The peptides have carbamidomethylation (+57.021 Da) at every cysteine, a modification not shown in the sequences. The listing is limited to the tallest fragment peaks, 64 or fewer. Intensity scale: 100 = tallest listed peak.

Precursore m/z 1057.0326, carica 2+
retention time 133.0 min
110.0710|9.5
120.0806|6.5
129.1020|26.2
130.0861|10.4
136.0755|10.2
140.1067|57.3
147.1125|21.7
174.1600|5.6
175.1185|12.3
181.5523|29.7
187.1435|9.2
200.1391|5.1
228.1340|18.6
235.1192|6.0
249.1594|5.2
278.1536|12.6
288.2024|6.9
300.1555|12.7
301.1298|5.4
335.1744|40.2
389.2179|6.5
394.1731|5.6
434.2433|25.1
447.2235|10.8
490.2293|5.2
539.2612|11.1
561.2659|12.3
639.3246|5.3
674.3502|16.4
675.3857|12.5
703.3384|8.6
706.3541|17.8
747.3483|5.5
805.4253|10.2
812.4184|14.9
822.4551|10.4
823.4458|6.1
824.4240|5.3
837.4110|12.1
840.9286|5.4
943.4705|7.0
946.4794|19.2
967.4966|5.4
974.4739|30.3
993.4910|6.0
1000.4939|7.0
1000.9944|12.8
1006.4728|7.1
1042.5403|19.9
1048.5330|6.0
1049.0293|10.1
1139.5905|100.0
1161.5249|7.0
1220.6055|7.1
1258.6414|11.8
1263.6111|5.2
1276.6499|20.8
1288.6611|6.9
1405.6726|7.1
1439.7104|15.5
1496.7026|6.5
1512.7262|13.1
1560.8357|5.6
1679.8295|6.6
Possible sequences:
- INFDK[+56.0262]YHPGYFGK[+56.0262]VGMK (90%)
Modified residues: propionylation on K5 and propionylation on K13 | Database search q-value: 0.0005 | Neutral mass: 2112.051 Da | Stretches of unproven order: F3-D4, G9-Y10, G12-K13
Marked peaks:
110.0710|9.5 [immonium H]
120.0806|6.5 [immonium F]
129.1020|26.2 [y1-H2O]
130.0861|10.4 [y1-NH3]
136.0755|10.2 [immonium Y]
140.1067|57.3 [?]
147.1125|21.7 [y1]
174.1600|5.6 [?]
175.1185|12.3 [?]
181.5523|29.7 [?]
187.1435|9.2 [?]
200.1391|5.1 [a2]
228.1340|18.6 [b2]
235.1192|6.0 [int HP]
249.1594|5.2 [?]
278.1536|12.6 [y2]
288.2024|6.9 [?]
300.1555|12.7 [int DK[+56.0262]]
301.1298|5.4 [int YH]
335.1744|40.2 [y3]
389.2179|6.5 [int FGK[+56.0262]]
394.1731|5.6 [?]
434.2433|25.1 [y4]
447.2235|10.8 [int FDK[+56.0262]]
490.2293|5.2 [b4]
539.2612|11.1 [?]
561.2659|12.3 [int NFDK[+56.0262]]
639.3246|5.3 [?]
674.3502|16.4 [b5]
675.3857|12.5 [y6]
703.3384|8.6 [?]
706.3541|17.8 [int PGYFGK[+56.0262]]
747.3483|5.5 [?]
805.4253|10.2 [y7-NH3]
812.4184|14.9 [y13++]
822.4551|10.4 [y7]
823.4458|6.1 [?]
824.4240|5.3 [?]
837.4110|12.1 [b6]
840.9286|5.4 [?]
943.4705|7.0 [y15++]
946.4794|19.2 [a7]
967.4966|5.4 [?]
974.4739|30.3 [b7]
993.4910|6.0 [?]
1000.4939|7.0 [y16++]
1000.9944|12.8 [y16++ 13C]
1006.4728|7.1 [?]
1042.5403|19.9 [y9]
1048.5330|6.0 [?]
1049.0293|10.1 [?]
1139.5905|100.0 [y10]
1161.5249|7.0 [?]
1220.6055|7.1 [?]
1258.6414|11.8 [?]
1263.6111|5.2 [?]
1276.6499|20.8 [y11]
1288.6611|6.9 [?]
1405.6726|7.1 [?]
1439.7104|15.5 [y12]
1496.7026|6.5 [?]
1512.7262|13.1 [?]
1560.8357|5.6 [?]
1679.8295|6.6 [b13]

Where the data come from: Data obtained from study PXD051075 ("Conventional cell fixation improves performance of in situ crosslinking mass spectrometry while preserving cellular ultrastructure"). Species listed for the study: Escherichia coli and Homo sapiens. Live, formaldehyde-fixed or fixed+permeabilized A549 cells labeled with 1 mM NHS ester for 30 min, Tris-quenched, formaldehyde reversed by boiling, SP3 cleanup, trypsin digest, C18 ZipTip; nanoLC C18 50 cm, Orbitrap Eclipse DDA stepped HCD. Sample details: strain: A549; material: cells; treatment: 4% formaldehyde fixation; dose: 1 mM labeling reagent; time: 30 min labeling; medium: Ham's F-12K with 10% FBS. Enzymatic digestion was performed using trypsin. Acquired on Orbitrap Eclipse with HCD.